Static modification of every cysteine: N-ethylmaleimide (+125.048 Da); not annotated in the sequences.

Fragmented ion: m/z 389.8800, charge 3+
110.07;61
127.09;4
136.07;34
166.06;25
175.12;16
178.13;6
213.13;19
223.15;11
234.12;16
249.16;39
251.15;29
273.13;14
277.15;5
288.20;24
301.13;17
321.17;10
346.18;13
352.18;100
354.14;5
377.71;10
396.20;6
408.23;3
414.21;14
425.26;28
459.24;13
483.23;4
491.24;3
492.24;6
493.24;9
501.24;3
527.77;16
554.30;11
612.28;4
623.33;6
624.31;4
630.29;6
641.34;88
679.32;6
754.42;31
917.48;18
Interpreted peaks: 110.07: H immonium, 136.07: Y immonium, 175.12: y1, 213.13: y3++, 223.15: a2, 249.16: YI-CO internal, 251.15: b2, 273.13: HY-CO internal, 277.15: YI internal, 288.20: y2, 301.13: HY internal, 321.17: y5++, 352.18: y8+++, 354.14: SEH internal, 377.71: y6++, 396.20: b3-H2O, 408.23: y3-NH3, 414.21: b3, 425.26: y3, 459.24: y7++, 501.24: HYIS internal, 527.77: y8++, 554.30: y4, 623.33: y5-H2O, 624.31: y5-NH3, 641.34: y5, 754.42: y6, 917.48: y7
What it could be: {"IHYISEHIR": "99%"}
Theoretical neutral mass: 1166.6196 Da; Mass error: -1.3 ppm; Matched intensity: 86%; Backbone bonds with an ion: 8 of 8; Measured neutral mass: 1166.618 Da

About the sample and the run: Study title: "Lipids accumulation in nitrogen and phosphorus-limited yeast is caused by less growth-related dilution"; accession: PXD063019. The study's record names Yarrowia lipolytica and Rhodotorula toruloides. Sample details: strain: IFO0880; material: cells; method: label-free data-dependent acquisition, Orbitrap Fusion Lumos. For digestion, trypsin was used. The spectra were recorded with HCD fragmentation.